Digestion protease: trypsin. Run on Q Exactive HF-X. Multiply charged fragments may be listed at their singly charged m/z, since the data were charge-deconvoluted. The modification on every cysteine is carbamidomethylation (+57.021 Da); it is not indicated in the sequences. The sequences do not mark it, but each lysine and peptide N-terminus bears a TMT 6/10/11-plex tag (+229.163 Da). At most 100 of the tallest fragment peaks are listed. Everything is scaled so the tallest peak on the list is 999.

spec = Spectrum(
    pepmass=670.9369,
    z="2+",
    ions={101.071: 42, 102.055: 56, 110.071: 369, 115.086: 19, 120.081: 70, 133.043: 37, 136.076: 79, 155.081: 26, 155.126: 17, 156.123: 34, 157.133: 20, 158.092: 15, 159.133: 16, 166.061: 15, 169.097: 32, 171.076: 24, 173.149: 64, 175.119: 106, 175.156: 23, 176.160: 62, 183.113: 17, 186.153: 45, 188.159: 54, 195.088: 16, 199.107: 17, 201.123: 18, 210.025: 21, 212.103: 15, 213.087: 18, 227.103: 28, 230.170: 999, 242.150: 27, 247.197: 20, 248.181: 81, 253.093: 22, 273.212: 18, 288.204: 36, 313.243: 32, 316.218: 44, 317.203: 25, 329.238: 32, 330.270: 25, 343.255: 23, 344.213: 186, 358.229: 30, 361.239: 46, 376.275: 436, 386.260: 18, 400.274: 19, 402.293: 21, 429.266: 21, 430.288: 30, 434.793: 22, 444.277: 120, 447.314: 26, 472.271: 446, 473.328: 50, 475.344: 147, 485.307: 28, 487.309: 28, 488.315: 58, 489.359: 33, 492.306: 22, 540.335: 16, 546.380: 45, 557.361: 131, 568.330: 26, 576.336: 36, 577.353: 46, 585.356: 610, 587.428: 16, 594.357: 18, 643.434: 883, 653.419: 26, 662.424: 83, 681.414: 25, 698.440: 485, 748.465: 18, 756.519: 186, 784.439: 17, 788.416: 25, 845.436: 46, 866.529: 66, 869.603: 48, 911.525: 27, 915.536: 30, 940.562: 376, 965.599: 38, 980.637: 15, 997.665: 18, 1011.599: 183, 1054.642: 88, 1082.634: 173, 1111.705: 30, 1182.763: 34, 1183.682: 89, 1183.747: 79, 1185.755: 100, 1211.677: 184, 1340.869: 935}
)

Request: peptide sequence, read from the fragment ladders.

The neutral mass of the precursor (m/z 670.9369, 2+) is 1339.859 Da.

y series, read from the C-terminus, starting from water plus a proton (19.018):
y1 376.275: +357.257 = K(+229.16)
y2 475.344: +99.069 = V
y3 546.380: +71.036 = A
y4 643.434: +97.054 = P
y5 756.519: +113.085 = L/I
y6 869.603: +113.084 = L/I
y7 997.665: +128.062 = Q
Step from the final y ion to the whole peptide (MH+): 343.20 = N with the terminal +229.16

b ladder as read from the N-terminus, with a proton (1.007) as the base:
b1 344.213: +343.206 = N with the terminal +229.16
b2 472.271: +128.058 = Q
b3 585.356: +113.085 = L/I
b4 698.440: +113.084 = L/I
b6 866.529: +168.089 = tentatively A + P, order unknown
b7 965.599: +99.070 = V
Step from the last b ion to MH+ less water: 357.26 = K(+229.16)

The sequence assigned to this spectrum is NQLLPAVK, and its computed mass is 1339.859 Da. The steps do not tell L from I, so the letters chosen there are not shown by the ladders.

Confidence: secure
Fragment assignments: 376.275 -> y1, 475.344 -> y2, 546.380 -> y3, 643.434 -> y4, 756.519 -> y5, 869.603 -> y6, 997.665 -> y7, 344.213 -> b1, 472.271 -> b2, 585.356 -> b3, 698.440 -> b4, 866.529 -> b6, 965.599 -> b7, 980.637 -> y7-NH3, 568.330 -> b3-NH3, 681.414 -> b4-NH3, 316.218 -> a1, 444.277 -> a2, 557.361 -> a3, 662.424 -> prec-NH3(2+), 1340.869 -> prec, 169.097 -> internal PA, 242.150 -> internal QL, 101.071 -> imm(Q), 230.170 -> whole tag